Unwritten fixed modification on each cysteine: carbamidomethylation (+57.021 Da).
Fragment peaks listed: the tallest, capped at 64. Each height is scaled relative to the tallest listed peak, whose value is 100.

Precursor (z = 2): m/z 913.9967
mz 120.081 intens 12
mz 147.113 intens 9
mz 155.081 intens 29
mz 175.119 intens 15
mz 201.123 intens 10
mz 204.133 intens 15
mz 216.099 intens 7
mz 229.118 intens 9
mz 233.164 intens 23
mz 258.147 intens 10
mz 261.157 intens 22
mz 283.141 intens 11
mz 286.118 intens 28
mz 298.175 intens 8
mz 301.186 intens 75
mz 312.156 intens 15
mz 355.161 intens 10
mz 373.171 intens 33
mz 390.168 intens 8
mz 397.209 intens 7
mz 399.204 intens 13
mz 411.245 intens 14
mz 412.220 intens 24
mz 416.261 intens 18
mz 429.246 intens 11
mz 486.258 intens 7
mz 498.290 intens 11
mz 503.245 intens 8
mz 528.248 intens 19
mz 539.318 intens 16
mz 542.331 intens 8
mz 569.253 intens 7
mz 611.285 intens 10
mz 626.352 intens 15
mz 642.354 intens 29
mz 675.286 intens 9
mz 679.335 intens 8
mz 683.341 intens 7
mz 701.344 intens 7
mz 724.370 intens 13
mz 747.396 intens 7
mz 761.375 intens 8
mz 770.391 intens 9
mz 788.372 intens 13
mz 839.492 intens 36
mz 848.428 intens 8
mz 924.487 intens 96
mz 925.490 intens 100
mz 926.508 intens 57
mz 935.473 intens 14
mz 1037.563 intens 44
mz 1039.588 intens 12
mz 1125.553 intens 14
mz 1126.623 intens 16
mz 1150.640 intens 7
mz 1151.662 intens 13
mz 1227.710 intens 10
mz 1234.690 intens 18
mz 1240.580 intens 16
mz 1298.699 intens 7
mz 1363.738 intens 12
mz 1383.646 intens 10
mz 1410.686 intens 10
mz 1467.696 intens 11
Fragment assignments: y1 at 147.113, y2 at 204.133, b3 at 258.147, internal QPG at 283.141, internal LSP at 298.175, y3 at 301.186, b4-H2O at 355.161, b4 at 373.171, y4-NH3 at 412.220, y4 at 429.246, b5 at 486.258, internal PSLLQ at 539.318, y5 at 542.331, b7-H2O at 683.341, b7 at 701.344, b8 at 788.372, y8 at 839.492, y12 at 1227.710
Top candidate: SGLDLNTSLSPSLLQPGK (prob. 99%)
PTMs: none; Precursor error: +0.2 ppm; Share of listed intensity explained: 27%; Backbone bonds with an ion: 12 of 17; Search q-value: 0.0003

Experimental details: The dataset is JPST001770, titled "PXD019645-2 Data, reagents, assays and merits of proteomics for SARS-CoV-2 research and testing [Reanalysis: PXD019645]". Protein cleavage by trypsin. Instrument for these spectra: Orbitrap Fusion Lumos.